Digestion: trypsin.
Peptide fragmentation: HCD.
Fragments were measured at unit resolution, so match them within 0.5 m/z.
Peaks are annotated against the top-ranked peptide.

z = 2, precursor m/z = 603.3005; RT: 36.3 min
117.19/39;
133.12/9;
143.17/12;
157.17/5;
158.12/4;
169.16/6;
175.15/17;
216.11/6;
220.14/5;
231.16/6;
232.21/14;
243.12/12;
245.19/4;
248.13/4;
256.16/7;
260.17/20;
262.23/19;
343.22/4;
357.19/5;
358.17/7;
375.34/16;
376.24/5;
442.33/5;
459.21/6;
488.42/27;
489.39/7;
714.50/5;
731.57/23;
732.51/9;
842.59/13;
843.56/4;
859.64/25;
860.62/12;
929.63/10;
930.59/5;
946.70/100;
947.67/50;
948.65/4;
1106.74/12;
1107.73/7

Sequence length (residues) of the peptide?
10 residues long.

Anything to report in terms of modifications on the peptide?
The answer is yes: carbamidomethylation on C2.

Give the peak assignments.
| m/z | ion |
|---|---|
| 175.15 | y1 +R |
| 262.23 | y2 +S |
| 375.34 | y3 +L |
| 488.42 | y4 +I |
| 731.57 | y6 +QD |
| 859.64 | y7 +Q |
| 946.70 | y8 +S |
| 1106.74 | y9 +C(cam) |
| 260.17 | b2 +VC(cam) |
| 157.17 | y1-H2O |
| 245.19 | y2-NH3 |
| 714.50 | y6-NH3 |
| 842.59 | y7-NH3 |
| 929.63 | y8-NH3 |
| 232.21 | a2 |
| 376.24 | y3 iso1 |
| 489.39 | y4 iso1 |
| 732.51 | y6 iso1 |
| 843.56 | y7-NH3 iso1 |
| 860.62 | y7 iso1 |
| 930.59 | y8-NH3 iso1 |
| 947.67 | y8 iso1 |
| 1107.73 | y9 iso1 |

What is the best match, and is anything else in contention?
1) VC(cam)SQQDILSR: very strong, 99%